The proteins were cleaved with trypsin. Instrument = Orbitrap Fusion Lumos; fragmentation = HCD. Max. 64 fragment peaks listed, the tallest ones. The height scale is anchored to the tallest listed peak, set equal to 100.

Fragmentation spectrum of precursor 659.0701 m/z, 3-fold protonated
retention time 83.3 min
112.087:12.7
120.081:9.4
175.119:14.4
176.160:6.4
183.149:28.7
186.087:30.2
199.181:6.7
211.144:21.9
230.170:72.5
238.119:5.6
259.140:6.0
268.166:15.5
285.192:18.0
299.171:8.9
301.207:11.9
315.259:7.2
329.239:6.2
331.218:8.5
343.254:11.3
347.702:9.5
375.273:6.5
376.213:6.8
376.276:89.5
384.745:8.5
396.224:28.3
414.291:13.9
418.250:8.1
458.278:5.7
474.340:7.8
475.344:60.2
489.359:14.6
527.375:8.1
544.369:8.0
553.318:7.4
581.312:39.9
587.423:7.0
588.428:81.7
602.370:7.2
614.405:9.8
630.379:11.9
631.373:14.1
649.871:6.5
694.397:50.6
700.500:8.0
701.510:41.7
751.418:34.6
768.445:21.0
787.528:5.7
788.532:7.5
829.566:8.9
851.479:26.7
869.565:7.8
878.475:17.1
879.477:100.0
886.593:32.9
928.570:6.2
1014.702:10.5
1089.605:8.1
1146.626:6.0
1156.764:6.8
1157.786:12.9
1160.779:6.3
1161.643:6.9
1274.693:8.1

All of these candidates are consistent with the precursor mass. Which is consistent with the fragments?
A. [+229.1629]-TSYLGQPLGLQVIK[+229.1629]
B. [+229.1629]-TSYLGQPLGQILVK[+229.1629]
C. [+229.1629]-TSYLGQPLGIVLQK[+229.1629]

[+229.1629]-TSYLGQPLGQILVK[+229.1629], labeled B.

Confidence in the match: confident, 99%
Peaks accounted for: int PL-28 183.149 | int GQ 186.087 | int PL 211.144 | intact tag 230.170 | int PLG 268.166 | int LGQ 299.171 | b1 331.218 | y1 376.276 | int LGQP 396.224 | b2 418.250 | y2 475.344 | a3 553.318 | b3 581.312 | y3 588.428 | b4 694.397 | y4 701.510 | b5 751.418 | y5 829.566 | a6 851.479 | y6-17 869.565 | b6 879.477 | y6 886.593 | b8 1089.605 | b9 1146.626 | b10 1274.693